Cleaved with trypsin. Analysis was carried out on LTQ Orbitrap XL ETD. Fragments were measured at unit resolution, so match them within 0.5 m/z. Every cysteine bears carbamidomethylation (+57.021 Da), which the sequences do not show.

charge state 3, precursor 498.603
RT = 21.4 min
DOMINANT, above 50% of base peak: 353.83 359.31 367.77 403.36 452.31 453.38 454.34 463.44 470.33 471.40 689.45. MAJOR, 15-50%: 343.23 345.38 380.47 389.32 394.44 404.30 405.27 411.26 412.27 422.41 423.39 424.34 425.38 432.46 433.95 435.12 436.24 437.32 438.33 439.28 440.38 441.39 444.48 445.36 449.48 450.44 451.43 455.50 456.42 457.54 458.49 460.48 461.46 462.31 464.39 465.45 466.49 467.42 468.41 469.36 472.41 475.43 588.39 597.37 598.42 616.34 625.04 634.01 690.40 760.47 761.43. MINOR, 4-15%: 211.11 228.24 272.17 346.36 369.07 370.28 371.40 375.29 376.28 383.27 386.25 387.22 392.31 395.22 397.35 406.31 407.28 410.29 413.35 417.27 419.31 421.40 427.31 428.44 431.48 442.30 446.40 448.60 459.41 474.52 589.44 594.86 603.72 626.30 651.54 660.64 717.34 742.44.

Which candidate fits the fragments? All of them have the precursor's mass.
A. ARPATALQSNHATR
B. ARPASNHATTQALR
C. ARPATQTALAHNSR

The answer is ARPASNHATTQALR, option B.

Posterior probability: 99%
Peak annotations:
- y3, 359.31
- y5, 588.39
- y6, 689.45
- y7, 760.47
- y8(2+), 449.48
- y12(2+), 634.01
- b2, 228.24
- b6, 597.37
- b7(2+), 367.77
- b8(2+), 403.36
- b13(2+), 660.64
- y4-18, 469.36
- y5 isotope, 589.44
- b6 isotope, 598.42
- y6 isotope, 690.40
- y7 isotope, 761.43